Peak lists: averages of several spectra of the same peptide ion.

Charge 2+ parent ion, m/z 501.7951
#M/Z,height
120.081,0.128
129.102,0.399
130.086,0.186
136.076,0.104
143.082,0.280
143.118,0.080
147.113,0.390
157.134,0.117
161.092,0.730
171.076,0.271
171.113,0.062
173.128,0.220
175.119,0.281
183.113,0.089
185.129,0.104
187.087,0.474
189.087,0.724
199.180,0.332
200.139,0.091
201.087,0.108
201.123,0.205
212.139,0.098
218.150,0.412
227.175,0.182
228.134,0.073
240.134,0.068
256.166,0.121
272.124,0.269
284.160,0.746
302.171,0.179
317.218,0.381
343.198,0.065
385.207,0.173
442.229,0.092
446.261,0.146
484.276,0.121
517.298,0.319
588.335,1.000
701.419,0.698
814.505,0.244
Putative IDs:
1. TSLLAAEVAK (99%)
Modifications: none | Elemental formula: C44H79N11O15 | Monoisotopic mass: 1001.5757 Da | Backbone bonds with an ion: 8 of 9 | Stretches of unproven order: T1-S2
Fragment annotation: y1 at 147.113; y2 at 218.150; y3 at 317.218; y4 at 446.261; y5 at 517.298; y6 at 588.335; y7 at 701.419; y8 at 814.505; b2 at 189.087; b3 at 302.171; y1-H2O at 129.102; y1-NH3 at 130.086; y2-H2O at 200.139; y2-NH3 at 201.123; b2-H2O at 171.076; b3-H2O at 284.160; a2 at 161.092; internal AA at 143.082; internal VA-CO at 143.118; internal LA-CO at 157.134; internal VA at 171.113; internal LA at 185.129; internal LL-CO at 199.180; internal AE at 201.087; internal LL at 227.175; internal LAA at 256.166; internal AAE at 272.124; internal LAAE at 385.207

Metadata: Source organism: Escherichia coli. MS2 fragmentation method: HCD.